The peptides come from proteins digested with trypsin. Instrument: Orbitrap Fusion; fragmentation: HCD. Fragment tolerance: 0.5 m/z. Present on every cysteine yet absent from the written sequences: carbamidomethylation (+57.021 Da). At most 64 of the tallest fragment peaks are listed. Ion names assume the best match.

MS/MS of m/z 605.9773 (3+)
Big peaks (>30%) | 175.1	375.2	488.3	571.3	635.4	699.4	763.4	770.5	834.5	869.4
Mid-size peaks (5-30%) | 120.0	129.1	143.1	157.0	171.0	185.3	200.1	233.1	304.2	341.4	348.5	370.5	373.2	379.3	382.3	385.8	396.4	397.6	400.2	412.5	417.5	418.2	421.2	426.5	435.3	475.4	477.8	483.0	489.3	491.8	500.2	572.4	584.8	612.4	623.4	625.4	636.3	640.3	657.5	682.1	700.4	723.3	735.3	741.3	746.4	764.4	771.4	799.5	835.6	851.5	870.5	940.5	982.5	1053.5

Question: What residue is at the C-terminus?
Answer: It is arginine (R).

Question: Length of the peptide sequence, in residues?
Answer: The peptide has 17 residues.

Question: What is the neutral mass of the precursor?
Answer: 1814.910 Da, obtained as 3 × (m/z − 1.00728).

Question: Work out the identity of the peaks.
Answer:
120.0  immonium F
129.1  b2
175.1  y1
304.2  y2
375.2  y3
379.3  b4
382.3  y6²⁺
435.3  b9²⁺
488.3  y4
489.3  y4 isotope
491.8  b10²⁺
612.4  a6
635.4  y5
636.3  y5 isotope
640.3  b6
723.3  b7-H2O
741.3  b7
746.4  y6-NH3
763.4  y6
764.4  y6 isotope
834.5  y7
835.6  y7 isotope
869.4  b9
870.5  b9 isotope
982.5  b10
1053.5  b11

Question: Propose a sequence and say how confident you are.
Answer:
* GAIHNFTAGLAQM(+15.99)LAER (99%)

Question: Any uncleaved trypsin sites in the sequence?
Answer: No missed cleavages.

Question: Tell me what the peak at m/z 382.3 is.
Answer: That peak, m/z 382.3, is y6²⁺: the last 6 residues (QMLAER), charge 2+.

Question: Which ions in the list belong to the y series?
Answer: y1, y2, y3, y4, y5, y6 and y7.